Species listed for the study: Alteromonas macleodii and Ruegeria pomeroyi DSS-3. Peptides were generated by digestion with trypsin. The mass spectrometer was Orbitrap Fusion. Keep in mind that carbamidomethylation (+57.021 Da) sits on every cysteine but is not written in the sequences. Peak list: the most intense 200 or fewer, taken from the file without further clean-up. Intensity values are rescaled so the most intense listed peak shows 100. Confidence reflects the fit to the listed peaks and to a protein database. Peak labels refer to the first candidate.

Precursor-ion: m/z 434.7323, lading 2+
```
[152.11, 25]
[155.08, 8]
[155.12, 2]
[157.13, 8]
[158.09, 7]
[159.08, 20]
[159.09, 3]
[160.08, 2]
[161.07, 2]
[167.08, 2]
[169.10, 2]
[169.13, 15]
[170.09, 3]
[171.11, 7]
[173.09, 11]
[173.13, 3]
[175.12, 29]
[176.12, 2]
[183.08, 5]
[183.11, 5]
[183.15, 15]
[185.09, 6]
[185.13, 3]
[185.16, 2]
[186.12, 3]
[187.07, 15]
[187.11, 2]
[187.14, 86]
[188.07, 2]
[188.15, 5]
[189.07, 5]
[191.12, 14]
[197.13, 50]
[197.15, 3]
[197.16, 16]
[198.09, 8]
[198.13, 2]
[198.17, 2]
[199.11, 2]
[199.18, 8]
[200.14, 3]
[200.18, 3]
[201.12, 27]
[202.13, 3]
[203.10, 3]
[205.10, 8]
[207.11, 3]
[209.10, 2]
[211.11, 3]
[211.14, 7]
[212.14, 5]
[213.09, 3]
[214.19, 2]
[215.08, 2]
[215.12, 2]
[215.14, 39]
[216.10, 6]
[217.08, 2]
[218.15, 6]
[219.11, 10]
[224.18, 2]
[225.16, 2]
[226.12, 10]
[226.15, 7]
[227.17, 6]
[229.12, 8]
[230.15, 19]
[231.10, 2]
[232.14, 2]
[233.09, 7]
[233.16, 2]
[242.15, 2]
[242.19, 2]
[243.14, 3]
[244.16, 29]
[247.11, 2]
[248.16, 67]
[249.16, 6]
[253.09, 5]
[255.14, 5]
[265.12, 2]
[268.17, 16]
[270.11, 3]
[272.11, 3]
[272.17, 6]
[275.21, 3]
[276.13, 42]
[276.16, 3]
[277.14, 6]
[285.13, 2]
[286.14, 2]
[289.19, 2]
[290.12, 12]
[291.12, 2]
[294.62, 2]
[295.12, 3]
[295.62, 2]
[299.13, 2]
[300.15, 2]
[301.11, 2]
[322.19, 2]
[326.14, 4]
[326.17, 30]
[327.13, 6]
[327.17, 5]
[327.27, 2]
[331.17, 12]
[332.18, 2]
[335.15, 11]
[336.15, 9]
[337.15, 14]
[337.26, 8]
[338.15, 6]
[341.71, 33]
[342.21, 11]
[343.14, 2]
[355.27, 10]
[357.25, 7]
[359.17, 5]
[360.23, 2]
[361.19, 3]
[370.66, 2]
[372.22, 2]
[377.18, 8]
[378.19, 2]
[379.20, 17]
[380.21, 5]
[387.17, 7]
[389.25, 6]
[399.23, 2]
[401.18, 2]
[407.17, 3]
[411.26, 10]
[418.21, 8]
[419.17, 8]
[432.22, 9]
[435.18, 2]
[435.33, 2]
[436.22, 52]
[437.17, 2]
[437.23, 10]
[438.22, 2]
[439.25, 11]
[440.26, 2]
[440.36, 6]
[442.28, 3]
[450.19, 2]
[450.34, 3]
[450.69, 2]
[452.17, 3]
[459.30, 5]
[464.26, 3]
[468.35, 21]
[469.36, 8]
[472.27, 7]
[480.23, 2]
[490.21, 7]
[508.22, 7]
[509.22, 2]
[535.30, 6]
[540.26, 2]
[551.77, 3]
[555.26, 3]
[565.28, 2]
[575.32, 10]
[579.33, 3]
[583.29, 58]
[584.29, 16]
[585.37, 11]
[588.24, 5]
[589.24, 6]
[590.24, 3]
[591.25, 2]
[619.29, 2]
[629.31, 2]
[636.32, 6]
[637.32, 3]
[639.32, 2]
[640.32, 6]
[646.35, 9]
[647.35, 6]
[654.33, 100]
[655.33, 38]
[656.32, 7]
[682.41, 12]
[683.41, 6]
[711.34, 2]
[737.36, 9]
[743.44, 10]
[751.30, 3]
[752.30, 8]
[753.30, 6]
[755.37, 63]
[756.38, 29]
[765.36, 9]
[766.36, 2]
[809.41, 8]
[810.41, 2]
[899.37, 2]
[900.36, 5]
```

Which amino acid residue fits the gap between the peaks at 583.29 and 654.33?
A residue mass of 71.04, that of alanine (A), matches the observed gap of 71.04.

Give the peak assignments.
a2 = 187.14 | a2+i = 188.15 | b2-18 = 197.13 | b2 = 215.14 | y2-18 = 230.15 | y2 = 248.16 | y2+i = 249.16 | b3-18 = 268.17 | int. GMT-18 = 272.11 | int. AFG = 276.13 | int. AFG+i = 277.14 | int. GMT = 290.12 | int. GMT+i = 291.12 | y3-18 = 361.19 | int. TAFG = 377.18 | int. TAFG+i = 378.19 | y3 = 379.20 | y3+i = 380.21 | int. AFGM = 407.17 | y4-18 = 418.21 | y5-18 = 565.28 | y5 = 583.29 | y5+i = 584.29 | y6-18 = 636.32 | y6-18+i = 637.32 | y6 = 654.33 | y6+i = 655.33 | y7-18 = 737.36 | y7 = 755.37 | y7+i = 756.38

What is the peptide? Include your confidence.
1. LTAFGMTK, probability 0.99